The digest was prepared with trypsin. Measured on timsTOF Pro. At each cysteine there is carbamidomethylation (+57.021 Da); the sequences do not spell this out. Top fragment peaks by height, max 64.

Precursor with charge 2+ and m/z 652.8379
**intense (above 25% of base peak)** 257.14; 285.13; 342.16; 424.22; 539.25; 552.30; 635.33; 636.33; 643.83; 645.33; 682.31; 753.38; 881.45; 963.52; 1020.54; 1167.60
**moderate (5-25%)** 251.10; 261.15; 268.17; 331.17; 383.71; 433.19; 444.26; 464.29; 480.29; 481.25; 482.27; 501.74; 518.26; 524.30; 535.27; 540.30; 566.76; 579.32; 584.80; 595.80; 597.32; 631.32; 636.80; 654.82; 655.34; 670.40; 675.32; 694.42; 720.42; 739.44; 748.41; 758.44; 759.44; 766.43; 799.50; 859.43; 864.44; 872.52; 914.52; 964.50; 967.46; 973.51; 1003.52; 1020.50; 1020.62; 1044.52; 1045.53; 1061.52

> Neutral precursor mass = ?
Neutral mass = 2 × (m/z − 1.00728) = 1303.661 Da.

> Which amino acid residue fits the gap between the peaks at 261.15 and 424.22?
The residue mass of tyrosine (Y) is 163.06, which matches the gap of 163.07.

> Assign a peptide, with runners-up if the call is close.
HFGPITIDYNK
Probability: 0.99

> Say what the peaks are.
257.14 is a2 | 261.15 is y2 | 268.17 is int GPI | 285.13 is b2 | 342.16 is b3 | 383.71 is b7++ | 424.22 is y3 | 482.27 is y8++ | 524.30 is a5 | 539.25 is y4 | 540.30 is int PITID | 552.30 is b5 | 635.33 is b6-H2O | 643.83 is precursor-H2O++ | 748.41 is b7-H2O | 753.38 is y6 | 766.43 is b7 | 881.45 is b8 | 963.52 is y8 | 1003.52 is y9-NH3 | 1020.54 is y9 | 1044.52 is b9 | 1045.53 is b9 isotope | 1167.60 is y10

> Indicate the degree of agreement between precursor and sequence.
The calculated m/z is 652.8353, so the error is +4.0 ppm.

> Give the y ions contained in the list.
y2, y3, y4, y6, y8, y9 and y10.

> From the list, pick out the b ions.
b2, b3, b5, b7, b8 and b9.